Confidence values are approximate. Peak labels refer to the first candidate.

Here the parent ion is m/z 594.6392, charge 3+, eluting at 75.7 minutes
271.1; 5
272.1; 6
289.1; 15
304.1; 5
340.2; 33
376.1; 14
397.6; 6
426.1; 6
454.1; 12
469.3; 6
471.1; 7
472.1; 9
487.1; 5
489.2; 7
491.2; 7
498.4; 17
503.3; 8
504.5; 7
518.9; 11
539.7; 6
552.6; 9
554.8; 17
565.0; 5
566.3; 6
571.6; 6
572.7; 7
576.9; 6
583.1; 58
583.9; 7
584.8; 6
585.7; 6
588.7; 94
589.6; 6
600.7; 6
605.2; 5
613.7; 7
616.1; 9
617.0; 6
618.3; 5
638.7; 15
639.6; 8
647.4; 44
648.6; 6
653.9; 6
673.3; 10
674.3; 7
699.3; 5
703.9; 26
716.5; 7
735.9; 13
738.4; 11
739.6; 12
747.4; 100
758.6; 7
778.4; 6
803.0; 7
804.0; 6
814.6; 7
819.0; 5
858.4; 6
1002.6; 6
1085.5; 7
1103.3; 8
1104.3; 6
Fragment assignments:
271.1	b2-H2O
289.1	b2
340.2	y3++
376.1	b3 or y1
454.1	y5++
471.1	b4-H2O
472.1	b4-NH3
489.2	b4
518.9	y6++
552.6	b9++
583.1	y7++
588.7	prec-H2O+++
647.4	y8++
703.9	b11++ or y9++
738.4	y10-H2O++
747.4	y10++
1103.3	b9
1104.3	b9 isotope
Match: C[+57.0215]QSLQEELDFRK[+229.1629]
Chance of being right: 99%
Chemical formula: C73[13C]4H125N20[15N]O25S
Mass error: -1.3 ppm
Matched intensity: 58%
Cleavages seen: 6 of 11
Source protein: Lamin-B2 (LMNB2, Q03252)
Species: Homo sapiens
Neutral mass: 1780.896 Da
Residues whose order the peaks leave open: C1-Q2, S3-L4, L8-D9, F10-K12

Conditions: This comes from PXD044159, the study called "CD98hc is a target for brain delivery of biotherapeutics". The analysed material came from Homo sapiens. The proteins had been digested by trypsin. Tandem mass spectra were obtained on Orbitrap Fusion by means of CID fragmentation. Fragment tolerance: 0.5 m/z.